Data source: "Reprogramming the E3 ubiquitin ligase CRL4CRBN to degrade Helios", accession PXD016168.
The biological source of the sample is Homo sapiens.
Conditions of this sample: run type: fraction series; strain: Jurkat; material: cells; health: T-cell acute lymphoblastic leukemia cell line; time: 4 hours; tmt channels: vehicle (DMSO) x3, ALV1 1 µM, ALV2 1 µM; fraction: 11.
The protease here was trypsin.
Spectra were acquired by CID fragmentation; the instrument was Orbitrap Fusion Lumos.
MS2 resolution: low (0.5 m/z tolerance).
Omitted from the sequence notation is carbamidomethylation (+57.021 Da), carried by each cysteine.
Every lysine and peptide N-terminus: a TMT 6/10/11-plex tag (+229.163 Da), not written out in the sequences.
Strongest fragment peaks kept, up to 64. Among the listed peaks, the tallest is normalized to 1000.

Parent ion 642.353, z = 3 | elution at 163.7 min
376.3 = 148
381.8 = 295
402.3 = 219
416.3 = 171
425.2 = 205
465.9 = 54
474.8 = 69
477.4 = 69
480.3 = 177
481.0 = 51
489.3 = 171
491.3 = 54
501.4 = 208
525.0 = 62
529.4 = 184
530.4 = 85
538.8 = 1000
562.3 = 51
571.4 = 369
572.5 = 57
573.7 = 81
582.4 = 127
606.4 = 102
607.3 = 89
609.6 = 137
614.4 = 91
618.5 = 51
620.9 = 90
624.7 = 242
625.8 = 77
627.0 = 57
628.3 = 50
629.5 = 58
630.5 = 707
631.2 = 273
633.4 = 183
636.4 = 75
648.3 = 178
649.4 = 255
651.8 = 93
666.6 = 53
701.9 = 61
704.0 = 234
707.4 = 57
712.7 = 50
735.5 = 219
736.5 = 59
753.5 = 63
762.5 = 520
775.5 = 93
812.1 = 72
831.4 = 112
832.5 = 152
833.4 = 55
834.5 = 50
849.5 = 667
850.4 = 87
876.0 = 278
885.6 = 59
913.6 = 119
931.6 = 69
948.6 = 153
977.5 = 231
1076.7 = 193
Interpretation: FGTNISQVNSFVNLR
Reliability: very strong
Calculated monoisotopic mass: 1924.0370 Da
Matched intensity: 58%
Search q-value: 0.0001
Source protein: Zinc finger protein 202 (ZNF202, O95125)
Location: 370-384
Precursor neutral mass: 1924.037 Da
Residues whose order the peaks leave open: F1-N4, S6-Q7, V8-N9, N13-L14
Annotated peaks:
376.3 = 148 = ?
381.8 = 295 = ?
402.3 = 219 = y3
416.3 = 171 = b2-H2O or y7-H2O++
425.2 = 205 = ?
465.9 = 54 = y8-H2O++
474.8 = 69 = y8++
477.4 = 69 = ?
480.3 = 177 = ?
481.0 = 51 = ?
489.3 = 171 = b7++
491.3 = 54 = ?
501.4 = 208 = y4
525.0 = 62 = ?
529.4 = 184 = ?
530.4 = 85 = ?
538.8 = 1000 = y9++ or b8++
562.3 = 51 = ?
571.4 = 369 = ?
572.5 = 57 = ?
573.7 = 81 = ?
582.4 = 127 = y10++
606.4 = 102 = ?
607.3 = 89 = ?
609.6 = 137 = ?
614.4 = 91 = ?
618.5 = 51 = ?
620.9 = 90 = ?
624.7 = 242 = ?
625.8 = 77 = ?
627.0 = 57 = ?
628.3 = 50 = ?
629.5 = 58 = ?
630.5 = 707 = y5-H2O or b10-H2O++
631.2 = 273 = ?
633.4 = 183 = ?
636.4 = 75 = ?
648.3 = 178 = y5
649.4 = 255 = b4
651.8 = 93 = ?
666.6 = 53 = ?
701.9 = 61 = ?
704.0 = 234 = b11-H2O++
707.4 = 57 = ?
712.7 = 50 = ?
735.5 = 219 = y6
736.5 = 59 = y6 isotope
753.5 = 63 = b12-H2O++
762.5 = 520 = b5 or b12++
775.5 = 93 = ?
812.1 = 72 = ?
831.4 = 112 = ?
832.5 = 152 = b6-NH3 or y7-NH3
833.4 = 55 = ?
834.5 = 50 = ?
849.5 = 667 = y7 or b6
850.4 = 87 = ?
876.0 = 278 = b14++
885.6 = 59 = ?
913.6 = 119 = ?
931.6 = 69 = y8-NH3
948.6 = 153 = y8
977.5 = 231 = b7
1076.7 = 193 = y9 or b8